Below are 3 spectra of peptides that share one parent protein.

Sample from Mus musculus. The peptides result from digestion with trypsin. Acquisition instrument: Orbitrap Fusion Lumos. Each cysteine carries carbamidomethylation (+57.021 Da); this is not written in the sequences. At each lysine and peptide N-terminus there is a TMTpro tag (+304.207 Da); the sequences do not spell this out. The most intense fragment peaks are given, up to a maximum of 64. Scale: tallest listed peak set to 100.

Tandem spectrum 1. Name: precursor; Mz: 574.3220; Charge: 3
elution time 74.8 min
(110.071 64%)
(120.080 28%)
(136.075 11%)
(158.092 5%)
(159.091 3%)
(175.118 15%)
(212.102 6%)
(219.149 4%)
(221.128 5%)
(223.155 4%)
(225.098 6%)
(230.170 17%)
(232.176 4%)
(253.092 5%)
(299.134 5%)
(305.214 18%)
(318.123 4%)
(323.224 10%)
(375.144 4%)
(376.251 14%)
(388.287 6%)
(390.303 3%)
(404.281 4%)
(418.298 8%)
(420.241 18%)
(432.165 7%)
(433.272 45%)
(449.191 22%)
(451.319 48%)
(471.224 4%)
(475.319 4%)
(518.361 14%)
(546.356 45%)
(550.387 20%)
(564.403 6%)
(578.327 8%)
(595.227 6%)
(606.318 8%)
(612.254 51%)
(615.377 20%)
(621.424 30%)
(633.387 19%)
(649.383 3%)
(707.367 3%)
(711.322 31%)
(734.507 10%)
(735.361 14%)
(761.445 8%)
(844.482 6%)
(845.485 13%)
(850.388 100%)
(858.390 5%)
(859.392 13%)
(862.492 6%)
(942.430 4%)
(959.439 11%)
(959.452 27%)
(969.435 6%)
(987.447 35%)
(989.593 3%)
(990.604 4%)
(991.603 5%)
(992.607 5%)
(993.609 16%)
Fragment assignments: 850.388: b4; 110.071: H immonium; 451.319: y1; 987.447: b5; 621.424: y3; 959.452: a5; 550.387: y2; 305.214: whole tag; 420.241: b1; 735.361: b3; 734.507: y4; 606.318: b2; 578.327: a2; 969.435: b5-H2O; 707.367: a3; 159.091: W immonium
Candidate: DWEDHLAVK - 0.99

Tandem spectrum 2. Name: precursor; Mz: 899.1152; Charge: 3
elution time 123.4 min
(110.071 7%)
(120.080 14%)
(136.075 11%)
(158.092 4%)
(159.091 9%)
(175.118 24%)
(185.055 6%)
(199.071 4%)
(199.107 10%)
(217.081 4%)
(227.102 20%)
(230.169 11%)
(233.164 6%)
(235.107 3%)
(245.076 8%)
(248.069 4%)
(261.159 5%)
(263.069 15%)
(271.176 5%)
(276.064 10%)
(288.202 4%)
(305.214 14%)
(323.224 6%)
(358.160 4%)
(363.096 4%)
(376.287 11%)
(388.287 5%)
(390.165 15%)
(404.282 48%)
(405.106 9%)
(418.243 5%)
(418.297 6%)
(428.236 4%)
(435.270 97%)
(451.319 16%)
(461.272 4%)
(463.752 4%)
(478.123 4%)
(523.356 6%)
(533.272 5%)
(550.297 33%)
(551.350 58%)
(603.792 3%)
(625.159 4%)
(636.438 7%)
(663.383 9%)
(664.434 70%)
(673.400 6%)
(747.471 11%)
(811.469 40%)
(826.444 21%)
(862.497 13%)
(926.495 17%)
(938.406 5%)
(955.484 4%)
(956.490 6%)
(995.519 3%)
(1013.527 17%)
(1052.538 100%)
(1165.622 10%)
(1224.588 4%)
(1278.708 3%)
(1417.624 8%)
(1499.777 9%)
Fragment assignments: 1052.538: y8; 435.270: y3; 664.434: b3; 551.350: b2; 404.282: b1; 811.469: b4; 550.297: y4; 175.118: y1; 826.444: y6; 227.102: int. PE; 1013.527: b6; 926.495: b5; 390.165: int. PEY; 263.069: int. M[Oxidation]D; 305.214: whole tag; 120.080: F immonium; 862.497: b5-CH4SO; 136.075: Y immonium; 747.471: b4-CH4SO; 376.287: a1; 1165.622: y9; 199.107: int. PE-CO; 276.064: int. CD; 663.383: y5; 405.106: int. CDE; 245.076: int. DE; 1417.624: b9; 636.438: a3; 523.356: a2; 233.164: int. FI-CO; 271.176: y2-NH3; 418.243: y3-NH3; 533.272: y4-NH3; 261.159: int. FI; 955.484: y7; 288.202: y2; 478.123: int. DSCD; 158.092: y1-NH3; 363.096: int. DSC; 358.160: int. DEL; 217.081: int. DE-CO; 248.069: int. SC; 1224.588: b8-CH4SO; 995.519: b6-H2O; 1278.708: y10
Candidate: VFIM[Oxidation]DSCDELIPEYLN[Deamidated]FIR - 0.99

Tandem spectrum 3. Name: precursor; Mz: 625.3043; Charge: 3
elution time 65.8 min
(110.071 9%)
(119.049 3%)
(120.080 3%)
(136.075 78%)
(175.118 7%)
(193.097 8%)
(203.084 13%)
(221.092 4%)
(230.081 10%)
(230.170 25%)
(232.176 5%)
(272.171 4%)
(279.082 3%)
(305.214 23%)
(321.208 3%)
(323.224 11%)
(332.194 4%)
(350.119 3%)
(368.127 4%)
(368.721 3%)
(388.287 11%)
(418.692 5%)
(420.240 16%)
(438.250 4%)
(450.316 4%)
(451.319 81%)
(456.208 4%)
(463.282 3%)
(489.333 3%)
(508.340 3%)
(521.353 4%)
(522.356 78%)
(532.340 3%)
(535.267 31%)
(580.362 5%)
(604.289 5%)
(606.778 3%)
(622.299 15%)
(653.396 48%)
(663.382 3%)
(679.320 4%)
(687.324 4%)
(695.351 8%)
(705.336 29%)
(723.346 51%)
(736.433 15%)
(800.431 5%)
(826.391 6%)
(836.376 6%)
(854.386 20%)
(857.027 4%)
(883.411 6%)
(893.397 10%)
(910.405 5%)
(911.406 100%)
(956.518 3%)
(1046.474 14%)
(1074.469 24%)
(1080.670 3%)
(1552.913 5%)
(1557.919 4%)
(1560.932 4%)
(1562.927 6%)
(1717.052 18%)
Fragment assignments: 911.406: b6; 451.319: y1; 136.075: Y immonium; 522.356: y2; 723.346: b4; 653.396: y3; 535.267: b2; 705.336: b4-H2O; 1074.469: b7; 305.214: whole tag; 854.386: b5; 420.240: b1; 736.433: y4-CH4SO; 622.299: b3; 1046.474: a7; 203.084: int. MA; 893.397: b6-H2O; 695.351: a4; 193.097: int. GY-CO; 826.391: a5; 883.411: a6; 836.376: b5-H2O; 604.289: b3-H2O; 800.431: y4; 221.092: int. GY; 368.127: int. GYM[Oxidation]; 956.518: y6-CH4SO; 350.119: int. M[Oxidation]MA; 279.082: int. M[Oxidation]M
Candidate: DN[Deamidated]STMGYM[Oxidation]MAK - 0.98

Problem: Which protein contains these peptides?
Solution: Heat shock protein HSP 90-beta (Hsp90ab1, P11499).

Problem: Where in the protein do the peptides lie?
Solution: DWEDHLAVK (311-319), VFIMDSCDELIPEYLNFIR (360-378), DNSTMGYMMAK (613-623).

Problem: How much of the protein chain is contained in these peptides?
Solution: The peptides cover 39 of the 724 residues, i.e. 5%.